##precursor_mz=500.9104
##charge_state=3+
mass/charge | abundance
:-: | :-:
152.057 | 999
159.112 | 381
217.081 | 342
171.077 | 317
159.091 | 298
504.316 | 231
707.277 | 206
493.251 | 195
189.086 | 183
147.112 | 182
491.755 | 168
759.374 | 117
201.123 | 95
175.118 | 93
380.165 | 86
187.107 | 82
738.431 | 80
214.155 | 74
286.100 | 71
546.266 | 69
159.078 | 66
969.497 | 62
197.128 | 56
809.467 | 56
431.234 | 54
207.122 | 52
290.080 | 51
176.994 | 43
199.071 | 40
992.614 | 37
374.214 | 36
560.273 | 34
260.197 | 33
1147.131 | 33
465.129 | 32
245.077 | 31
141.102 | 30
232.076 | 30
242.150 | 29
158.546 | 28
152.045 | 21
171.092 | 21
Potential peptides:
- TDSVEC[Carbamidomethyl]APHPFLK, 99%
Mods: carbamidomethylation on C6; Molecular formula: C66H101N17O21S; Calculated mass: 1499.7079 Da; Share of listed intensity explained: 25%; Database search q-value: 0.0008; Protein match: RNA helicase (CELE_Y94H6A.5, Q688Z3); Taxon: Caenorhabditis elegans; Neutral mass: 1499.709 Da
Matched peaks: {"b2": 217.081, "y4": 504.316, "a2": 189.086, "y1": 147.112, "y6": 738.431, "b3-H2O": 286.100, "y8": 969.497, "y7": 809.467, "b2-H2O": 199.071, "y2": 260.197}

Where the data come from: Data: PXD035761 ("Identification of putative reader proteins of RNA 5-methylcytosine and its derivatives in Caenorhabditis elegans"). The sample was taken from Caenorhabditis elegans. Sample conditions: material: whole worm lysate, RNA bait pulldown; time: gravid adult; medium: NGM plates with E. coli HB101. Protein digestion was performed with trypsin. Acquisition was done on Q Exactive. Peaks come from MaxQuant's processed lists, in which most multiply charged fragments are given as 1+.